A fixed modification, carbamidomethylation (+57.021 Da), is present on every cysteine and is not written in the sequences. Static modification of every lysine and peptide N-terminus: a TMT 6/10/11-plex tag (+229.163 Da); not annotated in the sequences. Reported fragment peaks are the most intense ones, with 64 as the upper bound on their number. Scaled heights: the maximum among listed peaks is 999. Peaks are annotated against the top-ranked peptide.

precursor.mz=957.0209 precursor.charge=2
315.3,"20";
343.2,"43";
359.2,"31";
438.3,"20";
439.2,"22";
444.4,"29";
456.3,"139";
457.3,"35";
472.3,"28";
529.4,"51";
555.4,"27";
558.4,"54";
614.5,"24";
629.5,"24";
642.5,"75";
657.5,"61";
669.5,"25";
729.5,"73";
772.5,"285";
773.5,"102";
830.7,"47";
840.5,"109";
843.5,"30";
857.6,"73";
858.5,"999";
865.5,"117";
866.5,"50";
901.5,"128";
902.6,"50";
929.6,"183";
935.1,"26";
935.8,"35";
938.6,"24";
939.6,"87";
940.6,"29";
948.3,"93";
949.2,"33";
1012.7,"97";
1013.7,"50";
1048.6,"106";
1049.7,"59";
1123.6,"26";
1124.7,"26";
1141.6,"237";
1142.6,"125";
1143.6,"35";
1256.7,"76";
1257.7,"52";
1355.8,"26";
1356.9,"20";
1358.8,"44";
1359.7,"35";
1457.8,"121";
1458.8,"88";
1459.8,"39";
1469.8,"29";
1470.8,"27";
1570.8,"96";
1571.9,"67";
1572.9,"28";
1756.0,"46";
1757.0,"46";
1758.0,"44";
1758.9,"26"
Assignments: 772.5: b5; 1141.6: y10; 456.3: y4; 901.5: b6; 1142.6: y10 iso1; 1457.8: b11; 865.5: y8; 1048.6: b7; 773.5: b5 iso1; 1012.7: y9; 1570.8: y14; 948.3: p-H2O++; 1458.8: b11 iso1; 1256.7: y11; 1571.9: y14 iso1; 657.5: b4; 1049.7: b7 iso1; 558.4: b3; 1257.7: y11 iso1; 902.6: b6 iso1; 866.5: y8 iso1; 1013.7: y9 iso1; 1358.8: b10; 343.2: b1; 1359.7: b10 iso1; 457.3: y4 iso1; 359.2: y3; 1469.8: y13; 444.4: b2; 555.4: y5; 1470.8: y13 iso1; 1355.8: y12; 1123.6: y10-H2O; 669.5: y6; 629.5: a4; 439.2: y4-NH3; 1356.9: y12 iso1; 315.3: a1; 438.3: y4-H2O
Rank 1: ITNVDEFPVNVPPSR (prob. 0.99)
Modified residues: only the fixed ones | Formula: C83[13C]4H138N21[15N]O26 | Theoretical neutral mass: 1912.0257 Da | Error: +0.8 ppm | Cleavages seen: 11 of 14 | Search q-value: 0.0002 | Source protein: D-3-phosphoglycerate dehydrogenase (Synpcc7942_1501, Q31N38) | Residues: 458-472 | Taxon: Synechococcus elongatus | Neutral mass: 1912.027 Da | Residues whose order the peaks leave open: P8-V9, P13-R15

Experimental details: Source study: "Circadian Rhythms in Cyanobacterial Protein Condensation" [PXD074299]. The sample originates from Synechococcus elongatus PCC 7942 = FACHB-805. Digested with trypsin. MS instrument: Orbitrap Fusion Lumos | fragmentation: CID. Low-resolution MS/MS; allow 0.5 m/z on fragment masses.